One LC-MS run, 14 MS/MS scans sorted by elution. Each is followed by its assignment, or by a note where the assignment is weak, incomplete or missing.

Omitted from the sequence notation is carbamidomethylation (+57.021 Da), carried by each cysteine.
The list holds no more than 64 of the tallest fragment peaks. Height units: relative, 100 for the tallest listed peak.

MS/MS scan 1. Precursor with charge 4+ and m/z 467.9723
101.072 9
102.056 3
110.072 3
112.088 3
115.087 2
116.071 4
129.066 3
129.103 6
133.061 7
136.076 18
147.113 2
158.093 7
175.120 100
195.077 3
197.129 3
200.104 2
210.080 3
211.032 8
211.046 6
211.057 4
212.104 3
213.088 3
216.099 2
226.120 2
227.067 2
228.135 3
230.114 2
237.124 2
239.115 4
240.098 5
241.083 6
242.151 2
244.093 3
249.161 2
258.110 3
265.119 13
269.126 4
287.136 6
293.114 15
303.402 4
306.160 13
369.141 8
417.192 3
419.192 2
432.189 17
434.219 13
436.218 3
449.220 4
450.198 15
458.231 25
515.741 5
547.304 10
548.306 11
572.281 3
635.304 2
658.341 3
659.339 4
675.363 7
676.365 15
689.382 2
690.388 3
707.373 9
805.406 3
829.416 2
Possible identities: {"THKHPAQDDLTYEAQN with an M+1 precursor": 0.65}
Labelled peaks: 101.07 [imm Q] | 102.06 [imm E] | 110.07 [imm H] | 133.06 [y1] | 136.08 [imm Y] | 239.12 [b2] | 244.09 [y2-NH3] | 449.22 [b8-H2O 2+] | 458.23 [b8 2+] | 515.74 [b9 2+] | 572.28 [b10 2+]

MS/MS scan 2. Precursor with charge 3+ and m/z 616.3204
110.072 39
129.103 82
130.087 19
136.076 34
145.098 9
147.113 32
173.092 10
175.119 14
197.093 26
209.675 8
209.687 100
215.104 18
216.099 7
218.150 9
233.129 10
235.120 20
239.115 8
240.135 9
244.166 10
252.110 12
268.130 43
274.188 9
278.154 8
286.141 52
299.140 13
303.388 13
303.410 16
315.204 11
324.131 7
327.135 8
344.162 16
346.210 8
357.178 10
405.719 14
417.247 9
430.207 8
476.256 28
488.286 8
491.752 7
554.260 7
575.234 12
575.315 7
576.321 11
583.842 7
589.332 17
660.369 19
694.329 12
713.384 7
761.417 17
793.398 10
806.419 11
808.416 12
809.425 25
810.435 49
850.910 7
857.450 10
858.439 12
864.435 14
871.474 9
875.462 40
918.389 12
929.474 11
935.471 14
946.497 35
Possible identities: {"KTDVTHTQAAVAM[+15.9949]PTMK with an M+1 precursor": 0.90}
PTMs: oxidation on M13
Share of listed intensity explained: 25%
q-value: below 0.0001
Labelled peaks: 110.07 [imm H] | 129.10 [y1-H2O] | 130.09 [y1-NH3] | 147.11 [y1] | 173.09 [b3 2+] | 278.15 [y2] | 476.26 [y4] | 491.75 [b9 2+] | 694.33 [y6] | 793.40 [y7] | 850.91 [y16-NH3 2+] | 864.44 [y8] | 871.47 [y9-CH4SO] | 935.47 [y9]

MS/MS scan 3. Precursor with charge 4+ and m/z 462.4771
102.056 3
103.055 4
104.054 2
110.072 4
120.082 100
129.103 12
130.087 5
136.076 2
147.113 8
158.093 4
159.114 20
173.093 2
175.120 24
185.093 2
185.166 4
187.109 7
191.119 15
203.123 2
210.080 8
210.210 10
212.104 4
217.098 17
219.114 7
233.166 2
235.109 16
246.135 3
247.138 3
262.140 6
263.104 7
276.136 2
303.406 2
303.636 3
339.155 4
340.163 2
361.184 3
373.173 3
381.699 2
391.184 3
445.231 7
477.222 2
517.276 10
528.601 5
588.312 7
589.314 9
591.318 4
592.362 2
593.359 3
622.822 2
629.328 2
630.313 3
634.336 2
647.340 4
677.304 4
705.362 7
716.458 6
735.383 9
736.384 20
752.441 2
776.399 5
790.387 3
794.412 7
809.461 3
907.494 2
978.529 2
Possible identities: {"FDPNQHEALFQKEDK with an M+1 precursor": 0.98}
PTMs: none
Share of listed intensity explained: 45%
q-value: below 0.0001
Labelled peaks: 102.06 [imm E] | 110.07 [imm H] | 120.08 [imm F] | 129.10 [y1-H2O] | 130.09 [y1-NH3] | 147.11 [y1] | 235.11 [a2] | 262.14 [y2] | 263.10 [b2] | 340.16 [int(PNQ)] | 373.17 [y3-H2O] | 391.18 [y3] | 477.22 [int(PNQH)] | 528.60 [y13 3+] | 622.82 [y10 2+] | 629.33 [y5-H2O] | 630.31 [y5-NH3] | 647.34 [y5] | 677.30 [int(PNQHEA)] | 776.40 [y6-H2O] | 794.41 [y6] | 907.49 [y7] | 978.53 [y8]

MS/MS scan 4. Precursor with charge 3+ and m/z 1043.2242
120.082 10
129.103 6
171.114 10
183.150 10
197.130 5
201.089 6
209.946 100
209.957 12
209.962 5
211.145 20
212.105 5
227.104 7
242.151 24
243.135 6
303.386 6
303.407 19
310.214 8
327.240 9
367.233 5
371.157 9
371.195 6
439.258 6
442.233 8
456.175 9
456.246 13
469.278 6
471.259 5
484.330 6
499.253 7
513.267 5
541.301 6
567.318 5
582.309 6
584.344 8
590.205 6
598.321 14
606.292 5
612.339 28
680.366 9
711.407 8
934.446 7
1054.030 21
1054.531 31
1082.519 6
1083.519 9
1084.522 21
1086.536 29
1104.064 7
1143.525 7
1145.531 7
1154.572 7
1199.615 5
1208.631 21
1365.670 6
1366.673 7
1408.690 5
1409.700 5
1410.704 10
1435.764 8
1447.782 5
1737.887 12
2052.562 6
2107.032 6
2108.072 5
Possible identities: {"VAAIEAGVPIVPGTDGPVTTKEEALEFCKK with an M+1 precursor": 0.90}
PTMs: only the fixed ones
Share of listed intensity explained: 30%
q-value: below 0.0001
Labelled peaks: 120.08 [imm F] | 129.10 [y1-H2O] | 171.11 [b2] | 242.15 [b3] | 310.21 [int(VPI)] | 367.23 [int(GVPI)] | 371.16 [int(PGTD)] | 371.20 [int(IEAG)] | 582.31 [y4] | 584.34 [a7] | 612.34 [b7] | 711.41 [b8] | 1054.03 [y19 2+] | 1054.53 [y19 2+ isotope] | 1199.62 [y22-H2O 2+] | 1365.67 [y11-NH3] | 1366.67 [y11-NH3 isotope] | 1447.78 [b16] | 2107.03 [y19]

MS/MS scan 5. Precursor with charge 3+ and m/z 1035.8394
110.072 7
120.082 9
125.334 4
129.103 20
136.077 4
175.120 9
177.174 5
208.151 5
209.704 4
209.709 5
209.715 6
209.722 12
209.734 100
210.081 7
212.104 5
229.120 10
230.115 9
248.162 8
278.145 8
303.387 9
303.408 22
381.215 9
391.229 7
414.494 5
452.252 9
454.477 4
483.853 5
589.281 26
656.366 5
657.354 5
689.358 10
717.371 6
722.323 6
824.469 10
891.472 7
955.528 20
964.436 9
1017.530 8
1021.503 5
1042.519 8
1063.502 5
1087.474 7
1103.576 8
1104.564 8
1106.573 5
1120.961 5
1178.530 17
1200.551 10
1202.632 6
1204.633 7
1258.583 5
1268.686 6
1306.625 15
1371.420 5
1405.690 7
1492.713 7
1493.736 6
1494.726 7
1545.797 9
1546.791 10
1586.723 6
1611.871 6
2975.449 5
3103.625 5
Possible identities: {"IDLSYDHENLGADAALVKDVCSGAHAFSK with an M+2 precursor": 0.90}
PTMs: only the fixed ones
Share of listed intensity explained: 25%
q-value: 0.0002
Labelled peaks: 110.07 [imm H] | 120.08 [imm F] | 129.10 [y1-H2O] | 136.08 [imm Y] | 229.12 [b2] | 381.22 [y3] | 452.25 [y4] | 717.37 [y7] | 722.32 [b13 2+] | 964.44 [y9] | 1063.50 [y10] | 1087.47 [b9] | 1178.53 [y11] | 1200.55 [b10] | 1306.63 [y12] | 1405.69 [y13]

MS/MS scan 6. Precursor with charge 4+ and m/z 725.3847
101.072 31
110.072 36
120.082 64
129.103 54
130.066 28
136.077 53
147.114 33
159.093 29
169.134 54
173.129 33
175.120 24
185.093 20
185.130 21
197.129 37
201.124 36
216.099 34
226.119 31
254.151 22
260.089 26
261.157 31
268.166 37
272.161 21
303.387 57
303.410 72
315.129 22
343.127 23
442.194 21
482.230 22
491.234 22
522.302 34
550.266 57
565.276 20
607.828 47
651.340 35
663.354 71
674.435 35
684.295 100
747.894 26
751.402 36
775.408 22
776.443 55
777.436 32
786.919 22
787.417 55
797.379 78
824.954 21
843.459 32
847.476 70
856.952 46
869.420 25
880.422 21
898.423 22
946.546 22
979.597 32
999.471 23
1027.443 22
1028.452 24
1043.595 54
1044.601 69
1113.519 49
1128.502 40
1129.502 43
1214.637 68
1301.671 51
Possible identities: {"HM[+15.9949]VNWITTNVLASISPQQEKETLNK with an M+1 precursor": 0.75, "HMVNW[+15.9949]ITTNVLASISPQQEKETLNK with an M+1 precursor": 0.20}
Labelled peaks, assuming the first: 101.07 [imm Q] | 110.07 [imm H] | 129.10 [y1-H2O] | 147.11 [y1] | 159.09 [imm W] | 254.15 [int(LAS-H2O)] | 261.16 [y2] | 272.16 [int(LAS)] | 491.23 [b8-H2O 2+] | 607.83 [y10 2+] | 651.34 [y11 2+] | 684.30 [b5] | 751.40 [y13 2+] | 786.92 [y14 2+] | 787.42 [y14 2+ isotope] | 797.38 [b6] | 843.46 [y15 2+] | 880.42 [b7-H2O] | 898.42 [b7] | 999.47 [b8] | 1113.52 [b9] | 1214.64 [y10] | 1301.67 [y11]

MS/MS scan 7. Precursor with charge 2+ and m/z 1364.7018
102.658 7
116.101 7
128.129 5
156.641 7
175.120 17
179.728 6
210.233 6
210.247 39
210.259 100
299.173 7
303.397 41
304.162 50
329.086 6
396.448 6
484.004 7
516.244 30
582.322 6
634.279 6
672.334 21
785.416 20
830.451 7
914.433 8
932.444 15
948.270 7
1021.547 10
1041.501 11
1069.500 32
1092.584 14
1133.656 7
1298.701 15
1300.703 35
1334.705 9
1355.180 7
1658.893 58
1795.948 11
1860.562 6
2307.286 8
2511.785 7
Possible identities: {"EIEDFLNAHPQVIEAHVIGVPDER with an M+1 precursor": 0.90}
PTMs: none
Share of listed intensity explained: 49%
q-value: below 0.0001
Labelled peaks: 175.12 [y1] | 299.17 [int(LNA)] | 304.16 [y2] | 516.24 [y4] | 634.28 [b5] | 672.33 [y6] | 785.42 [y7] | 914.43 [b8-H2O] | 932.44 [b8] | 1021.55 [y9] | 1041.50 [a9] | 1069.50 [b9] | 1092.58 [y10] | 1334.71 [y12] | 1355.18 [precursor-H2O 2+] | 1658.89 [y15] | 1795.95 [y16]

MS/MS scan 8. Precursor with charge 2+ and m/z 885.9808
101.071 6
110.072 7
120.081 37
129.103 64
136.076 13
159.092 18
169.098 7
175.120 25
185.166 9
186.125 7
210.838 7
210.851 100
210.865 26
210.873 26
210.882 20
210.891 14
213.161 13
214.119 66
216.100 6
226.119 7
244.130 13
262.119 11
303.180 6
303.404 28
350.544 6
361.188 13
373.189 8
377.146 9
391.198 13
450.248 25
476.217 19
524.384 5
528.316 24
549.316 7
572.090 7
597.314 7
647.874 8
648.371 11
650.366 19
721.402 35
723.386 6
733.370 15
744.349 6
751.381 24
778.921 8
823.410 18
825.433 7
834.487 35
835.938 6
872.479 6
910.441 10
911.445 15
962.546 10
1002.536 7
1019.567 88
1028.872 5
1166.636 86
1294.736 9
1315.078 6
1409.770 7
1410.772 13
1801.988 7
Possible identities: {"VNFDKFGQLATVFQR with an M+1 precursor": 0.99}
PTMs: none
Share of listed intensity explained: 56%
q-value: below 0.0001
Labelled peaks: 101.07 [imm Q] | 120.08 [imm F] | 175.12 [y1] | 186.13 [a2] | 214.12 [b2] | 244.13 [int(DK)] | 262.12 [int(NF)] | 303.18 [y2] | 361.19 [b3] | 377.15 [int(NFD)] | 391.20 [int(FDK)] | 450.25 [y3] | 476.22 [b4] | 549.32 [y4] | 647.87 [y11 2+] | 648.37 [y11 2+ isotope] | 650.37 [y5] | 721.40 [y6] | 723.39 [a6] | 733.37 [b6-H2O] | 751.38 [b6] | 778.92 [y13 2+] | 834.49 [y7] | 835.94 [y14 2+] | 962.55 [y8] | 1002.54 [y9-NH3] | 1019.57 [y9] | 1166.64 [y10] | 1294.74 [y11] | 1409.77 [y12] | 1410.77 [y12 isotope]

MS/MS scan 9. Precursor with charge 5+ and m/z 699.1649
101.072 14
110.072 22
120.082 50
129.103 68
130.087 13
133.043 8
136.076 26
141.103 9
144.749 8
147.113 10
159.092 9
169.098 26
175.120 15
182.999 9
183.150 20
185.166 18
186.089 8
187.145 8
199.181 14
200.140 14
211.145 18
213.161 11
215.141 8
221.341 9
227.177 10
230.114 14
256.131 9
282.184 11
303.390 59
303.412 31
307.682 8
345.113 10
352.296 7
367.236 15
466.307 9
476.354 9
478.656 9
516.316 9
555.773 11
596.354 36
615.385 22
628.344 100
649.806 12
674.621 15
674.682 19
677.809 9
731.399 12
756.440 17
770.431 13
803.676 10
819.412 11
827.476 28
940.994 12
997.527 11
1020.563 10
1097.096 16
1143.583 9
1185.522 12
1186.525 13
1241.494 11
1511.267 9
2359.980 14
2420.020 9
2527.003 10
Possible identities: {"LPAATSTHEDFQPGTLFHNVLGDTIAKPEQVR with an M+2 precursor": 0.65, "LPAATSTHEDFQPGTLFHN[+0.9840]VLGDTIAKPEQVR with an M+1 precursor": 0.20}
Labelled peaks, assuming the first: 101.07 [imm Q] | 110.07 [imm H] | 120.08 [imm F] | 175.12 [y1] | 183.15 [a2] | 211.15 [b2] | 256.13 [int(PGT)] | 282.18 [b3] | 628.34 [y5] | 649.81 [b12 2+] | 731.40 [y20 3+] | 756.44 [y6] | 770.43 [y14 2+] | 827.48 [y7]

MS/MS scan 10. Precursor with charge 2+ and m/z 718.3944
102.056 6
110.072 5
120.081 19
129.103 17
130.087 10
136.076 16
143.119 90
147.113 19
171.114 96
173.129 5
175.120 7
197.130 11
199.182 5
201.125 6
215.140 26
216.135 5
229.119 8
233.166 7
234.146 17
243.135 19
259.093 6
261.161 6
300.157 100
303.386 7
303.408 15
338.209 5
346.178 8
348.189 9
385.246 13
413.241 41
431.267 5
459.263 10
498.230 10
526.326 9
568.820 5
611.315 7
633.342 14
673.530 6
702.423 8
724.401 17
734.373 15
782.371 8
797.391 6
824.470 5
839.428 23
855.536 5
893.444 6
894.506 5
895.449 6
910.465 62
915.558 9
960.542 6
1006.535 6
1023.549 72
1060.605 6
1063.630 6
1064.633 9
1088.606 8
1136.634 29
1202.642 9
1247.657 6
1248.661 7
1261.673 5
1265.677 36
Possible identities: {"AVEILADIIQNSK, carrying a sodium ion in place of a proton (+21.982 Da) at an undetermined site": 0.90}
Labelled peaks: 102.06 [imm E] | 129.10 [y1-H2O] | 130.09 [y1-NH3] | 143.12 [a2] | 147.11 [y1] | 171.11 [b2] | 201.13 [int(VE-CO)] | 215.14 [int(EI-CO)] | 216.14 [y2-H2O] | 229.12 [int(VE)] | 234.15 [y2] | 243.14 [int(EI)] | 300.16 [b3] | 348.19 [y3] | 385.25 [a4] | 413.24 [b4] | 526.33 [b5] | 568.82 [y10 2+] | 633.34 [y11 2+] | 702.42 [y6] | 734.37 [b7] | 839.43 [y7] | 893.44 [y8-NH3] | 910.47 [y8] | 960.54 [b9] | 1023.55 [y9] | 1060.61 [a10] | 1088.61 [b10] | 1136.63 [y10] | 1202.64 [b11] | 1247.66 [y11-H2O] | 1248.66 [y11-NH3] | 1265.68 [y11]

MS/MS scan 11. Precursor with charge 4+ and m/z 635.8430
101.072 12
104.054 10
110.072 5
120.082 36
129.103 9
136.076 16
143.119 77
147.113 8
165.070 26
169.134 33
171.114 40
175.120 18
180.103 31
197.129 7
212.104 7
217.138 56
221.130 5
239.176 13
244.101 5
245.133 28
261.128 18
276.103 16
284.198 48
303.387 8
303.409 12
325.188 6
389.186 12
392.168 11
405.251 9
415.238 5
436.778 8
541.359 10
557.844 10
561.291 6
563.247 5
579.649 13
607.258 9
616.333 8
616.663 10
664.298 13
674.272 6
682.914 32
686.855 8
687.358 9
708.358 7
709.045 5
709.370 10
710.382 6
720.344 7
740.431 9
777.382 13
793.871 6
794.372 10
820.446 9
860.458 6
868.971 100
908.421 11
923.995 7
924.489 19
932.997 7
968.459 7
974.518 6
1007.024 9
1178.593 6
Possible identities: {"GILMLM[+15.9949]QPCDHIIEIAFPLRR with an M+1 precursor": 0.95}
PTMs: oxidation on M6
Share of listed intensity explained: 63%
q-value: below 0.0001
Labelled peaks: 101.07 [imm Q] | 104.05 [imm M] | 110.07 [imm H] | 120.08 [imm F] | 143.12 [a2] | 171.11 [b2] | 175.12 [y1] | 217.14 [int(LM-CO)] | 245.13 [int(LM)] | 261.13 [int(LM[+15.9949])] | 276.10 [int(M[+15.9949]Q)] | 284.20 [b3] | 389.19 [int(LM[+15.9949]Q)] | 392.17 [int(MLM[+15.9949])] | 415.24 [b4] | 436.78 [y7 2+] | 541.36 [y4] | 557.84 [y9 2+] | 579.65 [y14 3+] | 682.91 [y11 2+] | 709.05 [y17 3+] | 740.43 [y12 2+] | 820.45 [y13 2+] | 860.46 [y14-NH3 2+] | 868.97 [y14 2+] | 924.00 [y15-H2O 2+] | 924.49 [y15-NH3 2+] | 933.00 [y15 2+]

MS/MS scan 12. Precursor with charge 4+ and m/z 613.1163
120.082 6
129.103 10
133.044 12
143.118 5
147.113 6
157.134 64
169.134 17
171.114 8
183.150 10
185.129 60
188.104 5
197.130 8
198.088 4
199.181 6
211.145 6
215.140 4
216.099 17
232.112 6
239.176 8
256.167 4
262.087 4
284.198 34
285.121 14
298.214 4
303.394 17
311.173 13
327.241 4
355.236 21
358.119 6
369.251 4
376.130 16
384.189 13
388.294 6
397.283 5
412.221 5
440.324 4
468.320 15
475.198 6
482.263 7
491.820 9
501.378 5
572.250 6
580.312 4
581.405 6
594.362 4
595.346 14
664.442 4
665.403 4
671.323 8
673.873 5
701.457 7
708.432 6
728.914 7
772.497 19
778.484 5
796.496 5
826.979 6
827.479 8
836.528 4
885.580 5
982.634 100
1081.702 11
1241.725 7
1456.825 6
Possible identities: {"ALVAIITNPVNTCVPIAAEILKK with an M+1 precursor": 0.99}
PTMs: only the fixed ones
Share of listed intensity explained: 86%
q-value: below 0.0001
Labelled peaks: 129.10 [y1-H2O] | 133.04 [imm C(cam)] | 143.12 [int(VA-CO)] | 147.11 [y1] | 157.13 [a2] | 169.13 [int(PV-CO)] | 171.11 [int(VA)] | 183.15 [int(PI-CO)] | 185.13 [b2] | 188.10 [int(TN-CO)] | 197.13 [int(PV)] | 198.09 [int(TN-H2O)] | 211.15 [int(PI)] | 215.14 [int(IT)] | 216.10 [int(TN)] | 256.17 [int(IAA)] | 262.09 [int(TC)] | 284.20 [b3] | 298.21 [int(AII)] | 311.17 [int(NPV)] | 327.24 [a4] | 355.24 [b4] | 358.12 [int(NTC-H2O)] | 376.13 [int(NTC)] | 388.29 [y3] | 397.28 [int(LVAI)] | 412.22 [int(TNPV)] | 440.32 [a5] | 468.32 [b5] | 475.20 [int(VNTC)] | 482.26 [int(PIAAE)] | 491.82 [y9 2+] | 501.38 [y4] | 572.25 [int(PVNTC)] | 581.41 [b6] | 595.35 [int(PIAAEI)] | 664.44 [b7-H2O] | 671.32 [int(PVNTCV)] | 701.46 [y6] | 728.91 [y13 2+] | 772.50 [y7] | 778.48 [b8-H2O] | 796.50 [b8] | 826.98 [y15 2+] | 827.48 [y15 2+ isotope] | 885.58 [y8] | 982.63 [y9] | 1081.70 [y10] | 1241.73 [y11] | 1456.83 [y13]

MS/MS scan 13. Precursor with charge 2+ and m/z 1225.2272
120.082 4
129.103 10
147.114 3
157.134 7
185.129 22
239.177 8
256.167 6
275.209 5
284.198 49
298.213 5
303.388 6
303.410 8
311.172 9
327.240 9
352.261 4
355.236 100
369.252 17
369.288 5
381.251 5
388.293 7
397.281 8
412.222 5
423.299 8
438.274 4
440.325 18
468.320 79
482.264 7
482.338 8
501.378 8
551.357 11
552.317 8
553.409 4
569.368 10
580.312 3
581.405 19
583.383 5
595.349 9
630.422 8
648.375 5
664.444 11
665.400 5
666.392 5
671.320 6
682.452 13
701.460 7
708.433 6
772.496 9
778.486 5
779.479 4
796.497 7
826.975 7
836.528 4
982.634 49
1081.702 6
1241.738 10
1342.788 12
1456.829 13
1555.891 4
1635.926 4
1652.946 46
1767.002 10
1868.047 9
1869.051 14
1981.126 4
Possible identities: {"ALVAIITNPVNTCVPIAAEILKK with an M+1 precursor": 0.99}
PTMs: only the fixed ones
Share of listed intensity explained: 83%
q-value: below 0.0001
Labelled peaks: 129.10 [y1-H2O] | 147.11 [y1] | 157.13 [a2] | 185.13 [b2] | 256.17 [int(IAA)] | 275.21 [y2] | 284.20 [b3] | 298.21 [int(AII)] | 311.17 [int(NPV)] | 327.24 [a4] | 355.24 [b4] | 381.25 [int(VPIA)] | 388.29 [y3] | 397.28 [int(LVAI)] | 412.22 [int(TNPV)] | 440.33 [a5] | 468.32 [b5] | 482.26 [int(PIAAE)] | 501.38 [y4] | 553.41 [a6] | 581.41 [b6] | 595.35 [int(PIAAEI)] | 630.42 [y5] | 664.44 [b7-H2O] | 671.32 [int(PVNTCV)] | 682.45 [b7] | 701.46 [y6] | 772.50 [y7] | 778.49 [b8-H2O] | 796.50 [b8] | 826.98 [y15 2+] | 982.63 [y9] | 1081.70 [y10] | 1241.74 [y11] | 1342.79 [y12] | 1456.83 [y13] | 1555.89 [y14] | 1635.93 [y15-NH3] | 1652.95 [y15] | 1767.00 [y16] | 1868.05 [y17] | 1869.05 [y17 isotope] | 1981.13 [y18]

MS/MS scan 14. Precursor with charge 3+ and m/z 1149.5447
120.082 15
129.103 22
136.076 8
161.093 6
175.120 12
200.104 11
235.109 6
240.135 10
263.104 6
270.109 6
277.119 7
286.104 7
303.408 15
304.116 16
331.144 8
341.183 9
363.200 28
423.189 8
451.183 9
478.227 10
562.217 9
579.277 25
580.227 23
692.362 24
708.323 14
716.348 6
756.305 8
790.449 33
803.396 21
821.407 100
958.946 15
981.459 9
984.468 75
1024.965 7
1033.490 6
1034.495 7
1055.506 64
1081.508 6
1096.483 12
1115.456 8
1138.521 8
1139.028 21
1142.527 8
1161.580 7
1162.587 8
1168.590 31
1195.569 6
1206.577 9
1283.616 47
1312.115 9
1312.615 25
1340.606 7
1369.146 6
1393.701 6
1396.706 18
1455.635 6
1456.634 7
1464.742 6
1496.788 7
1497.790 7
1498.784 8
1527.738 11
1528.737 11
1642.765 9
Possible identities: {"TSDFEKLPDKPGDEELDMLDLAYELTDTSR with an M+3 precursor": 0.99}
PTMs: none
Share of listed intensity explained: 75%
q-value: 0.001
Labelled peaks: 120.08 [imm F] | 136.08 [imm Y] | 161.09 [a2] | 175.12 [y1] | 235.11 [int(AY)] | 263.10 [int(DF)] | 270.11 [int(PGD)] | 277.12 [int(FE)] | 286.10 [b3-H2O] | 304.12 [b3] | 341.18 [int(PDK)] | 363.20 [y3] | 423.19 [a4] | 451.18 [b4] | 478.23 [y4] | 562.22 [b5-H2O] | 579.28 [y5] | 580.23 [b5] | 692.36 [y6] | 708.32 [b6] | 803.40 [b7-H2O] | 821.41 [b7] | 958.95 [b17 2+] | 984.47 [y8] | 1033.49 [b9] | 1034.50 [b9 isotope] | 1055.51 [y9] | 1138.52 [b20 2+] | 1139.03 [b20 2+ isotope] | 1161.58 [b10] | 1162.59 [b10 isotope] | 1168.59 [y10] | 1283.62 [y11] | 1312.12 [b23 2+] | 1312.62 [b23 2+ isotope] | 1396.71 [y12] | 1527.74 [y13] | 1528.74 [y13 isotope] | 1642.77 [y14]

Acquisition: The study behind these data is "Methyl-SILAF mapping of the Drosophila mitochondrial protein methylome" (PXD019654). This one is from Drosophila melanogaster. Protein cleavage by trypsin. The spectra were recorded with HCD fragmentation.